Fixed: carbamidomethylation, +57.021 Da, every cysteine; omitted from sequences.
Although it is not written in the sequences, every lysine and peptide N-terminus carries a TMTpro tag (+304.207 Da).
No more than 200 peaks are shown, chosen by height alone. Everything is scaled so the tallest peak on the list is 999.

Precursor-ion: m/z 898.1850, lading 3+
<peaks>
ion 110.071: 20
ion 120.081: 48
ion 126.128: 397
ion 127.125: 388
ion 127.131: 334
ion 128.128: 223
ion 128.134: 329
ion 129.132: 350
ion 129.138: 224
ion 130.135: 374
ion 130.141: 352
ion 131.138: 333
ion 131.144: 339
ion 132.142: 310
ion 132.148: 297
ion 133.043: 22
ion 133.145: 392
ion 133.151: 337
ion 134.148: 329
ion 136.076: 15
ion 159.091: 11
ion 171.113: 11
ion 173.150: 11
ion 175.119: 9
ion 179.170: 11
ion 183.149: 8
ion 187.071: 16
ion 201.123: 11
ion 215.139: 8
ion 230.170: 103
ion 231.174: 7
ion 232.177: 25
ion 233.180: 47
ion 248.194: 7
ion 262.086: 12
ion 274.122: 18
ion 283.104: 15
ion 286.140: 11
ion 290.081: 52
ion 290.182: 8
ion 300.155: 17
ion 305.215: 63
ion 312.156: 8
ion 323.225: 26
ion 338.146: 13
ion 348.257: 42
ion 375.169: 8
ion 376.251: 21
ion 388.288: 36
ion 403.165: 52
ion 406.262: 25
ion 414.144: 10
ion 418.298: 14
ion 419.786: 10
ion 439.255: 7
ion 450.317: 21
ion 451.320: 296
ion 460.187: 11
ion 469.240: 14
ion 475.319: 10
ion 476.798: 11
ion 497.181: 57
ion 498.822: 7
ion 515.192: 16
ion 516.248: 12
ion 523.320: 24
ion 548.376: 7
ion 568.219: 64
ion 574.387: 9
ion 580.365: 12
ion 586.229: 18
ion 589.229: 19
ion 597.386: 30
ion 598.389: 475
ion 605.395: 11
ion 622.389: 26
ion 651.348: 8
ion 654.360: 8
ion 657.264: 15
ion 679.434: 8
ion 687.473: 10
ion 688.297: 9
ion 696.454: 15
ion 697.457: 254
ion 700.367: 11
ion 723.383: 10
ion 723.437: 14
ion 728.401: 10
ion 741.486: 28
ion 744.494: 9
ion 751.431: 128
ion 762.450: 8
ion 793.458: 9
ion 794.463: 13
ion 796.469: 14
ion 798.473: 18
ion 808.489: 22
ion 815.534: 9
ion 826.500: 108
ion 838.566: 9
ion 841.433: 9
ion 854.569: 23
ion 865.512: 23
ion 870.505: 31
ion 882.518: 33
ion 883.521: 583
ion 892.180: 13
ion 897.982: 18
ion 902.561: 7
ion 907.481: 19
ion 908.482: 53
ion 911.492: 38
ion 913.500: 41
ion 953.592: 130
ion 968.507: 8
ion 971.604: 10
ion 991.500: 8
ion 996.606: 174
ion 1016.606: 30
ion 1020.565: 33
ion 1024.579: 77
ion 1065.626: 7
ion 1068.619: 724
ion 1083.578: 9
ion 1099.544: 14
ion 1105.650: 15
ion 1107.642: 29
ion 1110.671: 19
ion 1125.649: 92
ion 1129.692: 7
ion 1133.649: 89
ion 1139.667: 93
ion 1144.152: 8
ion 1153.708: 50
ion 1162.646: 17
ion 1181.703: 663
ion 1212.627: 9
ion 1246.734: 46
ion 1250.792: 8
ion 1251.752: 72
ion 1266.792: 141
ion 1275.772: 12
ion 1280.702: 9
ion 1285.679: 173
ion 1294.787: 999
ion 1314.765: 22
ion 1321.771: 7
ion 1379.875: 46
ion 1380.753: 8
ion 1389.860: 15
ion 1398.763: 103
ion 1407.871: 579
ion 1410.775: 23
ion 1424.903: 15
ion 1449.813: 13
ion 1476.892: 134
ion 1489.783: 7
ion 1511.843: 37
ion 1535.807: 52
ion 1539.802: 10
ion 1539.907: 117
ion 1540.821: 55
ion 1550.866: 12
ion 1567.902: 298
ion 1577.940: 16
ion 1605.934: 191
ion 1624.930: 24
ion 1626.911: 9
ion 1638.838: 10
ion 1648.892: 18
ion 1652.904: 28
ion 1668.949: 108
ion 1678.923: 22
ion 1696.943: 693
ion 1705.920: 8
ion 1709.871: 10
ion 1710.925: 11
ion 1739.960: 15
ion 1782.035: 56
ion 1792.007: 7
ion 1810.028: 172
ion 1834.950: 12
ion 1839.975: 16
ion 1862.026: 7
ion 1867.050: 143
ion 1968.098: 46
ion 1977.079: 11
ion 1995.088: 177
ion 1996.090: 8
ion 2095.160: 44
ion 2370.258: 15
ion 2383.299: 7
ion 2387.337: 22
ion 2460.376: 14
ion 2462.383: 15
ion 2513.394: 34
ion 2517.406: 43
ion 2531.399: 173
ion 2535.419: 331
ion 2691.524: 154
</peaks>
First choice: TKDDIIICEIGEVFK
Posterior probability: 99%
Chemical formula: C103[13C]21H205N21[15N]6O35S
Matched intensity: 78%
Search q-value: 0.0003
Taxon: Rattus norvegicus
Order not fixed by the main ion series: none
Fragment ions: F immonium at 120.08; reporter at 126.13; reporter at 127.13; reporter at 127.13; reporter at 128.13; reporter at 128.13; reporter at 129.13; reporter at 129.14; reporter at 130.14; reporter at 130.14; reporter at 131.14; reporter at 131.14; reporter at 132.14; reporter at 132.15; C(cam) immonium at 133.04; reporter at 133.15; reporter at 133.15; reporter at 134.15; int. IG at 171.11; int. GE at 187.07; int. CE-CO at 262.09; int. IC at 274.12; int. GEV at 286.14; int. CE at 290.08; int. EIG at 300.16; tag ion at 305.22; int. ICE at 403.17; b1 at 406.26; b2++ at 419.79; y1 at 451.32; int. CEIG at 460.19; int. IICE at 516.25; y2 at 598.39; y3 at 697.46; y4-H2O at 808.49; y4 at 826.50; b2 at 838.57; y5-H2O at 865.51; y5 at 883.52; p-H2O+++ at 892.18; b3 at 953.59; y6 at 996.61; b4 at 1068.62; y7-H2O at 1107.64; y7 at 1125.65; y14++ at 1144.15; a5 at 1153.71; b5 at 1181.70; a6 at 1266.79; y8 at 1285.68; b6 at 1294.79; a7 at 1379.88; y9-H2O at 1380.75; b7-H2O at 1389.86; y9 at 1398.76; b7 at 1407.87; y10 at 1511.84; a8 at 1539.91; b8-NH3 at 1550.87; b8 at 1567.90; y11 at 1624.93; a9 at 1668.95; b9-H2O at 1678.92; b9 at 1696.94; y12 at 1739.96; a10 at 1782.04; b10-H2O at 1792.01; b10 at 1810.03; b11 at 1867.05; b13 at 2095.16

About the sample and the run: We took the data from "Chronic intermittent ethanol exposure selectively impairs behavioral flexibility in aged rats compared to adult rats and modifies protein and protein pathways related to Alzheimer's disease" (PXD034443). The sample was sourced from Rattus norvegicus. Sample details: material: hippocampus; time: young adult (8 weeks old at start); tmt mix: ethanol gavage and water gavage rats; fraction: 4. Digestion was done with trypsin. The spectra were recorded on Q Exactive HF.